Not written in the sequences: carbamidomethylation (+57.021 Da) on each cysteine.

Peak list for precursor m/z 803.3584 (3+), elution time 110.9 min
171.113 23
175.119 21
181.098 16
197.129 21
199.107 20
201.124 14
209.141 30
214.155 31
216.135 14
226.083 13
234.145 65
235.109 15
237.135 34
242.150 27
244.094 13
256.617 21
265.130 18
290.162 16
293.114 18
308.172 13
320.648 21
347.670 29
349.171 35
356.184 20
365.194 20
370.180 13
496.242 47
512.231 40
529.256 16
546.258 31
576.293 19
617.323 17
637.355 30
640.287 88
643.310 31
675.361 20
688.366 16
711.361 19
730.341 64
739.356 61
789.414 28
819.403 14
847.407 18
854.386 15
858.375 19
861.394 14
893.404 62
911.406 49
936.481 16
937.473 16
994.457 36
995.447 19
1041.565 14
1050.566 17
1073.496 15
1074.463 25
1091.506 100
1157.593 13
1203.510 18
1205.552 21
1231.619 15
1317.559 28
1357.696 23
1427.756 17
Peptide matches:
* HVAGM[+15.9949]QVN[+0.9840]GYENPTYSFFDSK (confidence 0.99)
Mass error: +4.4 ppm; Explained intensity: 71%; Bond coverage: 18 of 20; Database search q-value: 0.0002; From protein: Amyloid-beta-like protein (apl-1, Q10651); Residues the ladder does not order: H1-V2, S20-K21
Ions assigned: {"171.113": "int(VA)", "181.098": "int(PT-H2O)", "199.107": "int(PT)", "209.141": "a2", "216.135": "y2-H2O", "226.083": "int(EN-H2O)", "234.145": "y2", "235.109": "int(SF)", "237.135": "b2", "244.094": "int(EN)", "256.617": "b5++", "290.162": "b3-H2O", "293.114": "int(YE)", "308.172": "b3", "320.648": "b6++", "349.171": "y3", "365.194": "b4", "370.180": "b7++", "496.242": "y4", "512.231": "b5", "546.258": "y9++", "576.293": "b6-CH4SO", "640.287": "b6", "643.310": "y5", "675.361": "b7-CH4SO", "711.361": "a7", "730.341": "y6", "739.356": "b7", "847.407": "b9-CH4SO", "854.386": "b8", "893.404": "y7", "911.406": "b9", "994.457": "y8", "1073.496": "y9-H2O", "1074.463": "b10", "1091.506": "y9", "1203.510": "b11", "1205.552": "y10", "1317.559": "b12"}

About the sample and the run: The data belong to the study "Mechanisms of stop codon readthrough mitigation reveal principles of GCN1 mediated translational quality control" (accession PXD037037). Species listed for the study: Caenorhabditis elegans and Homo sapiens. Digest: trypsin. The fragmentation method was HCD, and the measurements were made on Q Exactive HF.